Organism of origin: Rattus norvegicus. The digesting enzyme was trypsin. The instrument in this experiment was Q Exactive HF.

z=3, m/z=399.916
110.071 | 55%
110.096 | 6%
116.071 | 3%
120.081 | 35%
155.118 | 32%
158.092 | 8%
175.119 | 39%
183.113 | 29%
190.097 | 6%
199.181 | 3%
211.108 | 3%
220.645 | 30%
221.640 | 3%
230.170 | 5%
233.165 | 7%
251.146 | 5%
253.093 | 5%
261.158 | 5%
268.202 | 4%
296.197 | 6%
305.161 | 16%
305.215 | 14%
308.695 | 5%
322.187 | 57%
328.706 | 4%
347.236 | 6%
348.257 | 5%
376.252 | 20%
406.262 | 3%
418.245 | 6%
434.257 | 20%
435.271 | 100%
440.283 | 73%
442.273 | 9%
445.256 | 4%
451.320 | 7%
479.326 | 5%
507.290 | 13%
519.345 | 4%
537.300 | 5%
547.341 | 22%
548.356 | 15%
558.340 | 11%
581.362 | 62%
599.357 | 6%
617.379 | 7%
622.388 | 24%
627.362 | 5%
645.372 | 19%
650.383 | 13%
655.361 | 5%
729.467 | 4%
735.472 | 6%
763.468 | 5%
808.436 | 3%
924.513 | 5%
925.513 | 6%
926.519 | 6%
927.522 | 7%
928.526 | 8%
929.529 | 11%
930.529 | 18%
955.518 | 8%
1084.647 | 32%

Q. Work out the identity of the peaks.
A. 120.081 = immonium F, 155.118 = internal S(-18.01)L-CO, 158.092 = y1-NH3, 175.119 = y1, 183.113 = internal S(-18.01)L, 233.165 = internal LF-CO, 261.158 = internal LF, 296.197 = internal S(-18.01)LL, 305.161 = y2-NH3, 305.215 = tag ion, 322.187 = y2, 418.245 = y3-NH3, 435.271 = y3, 548.356 = y4, 581.362 = b2, 617.379 = y5, 622.388 = a3, 650.383 = b3, 735.472 = a4, 763.468 = b4

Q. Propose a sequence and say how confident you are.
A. (+304.21)-LYS(-18.01)LLFR (confidence 90%)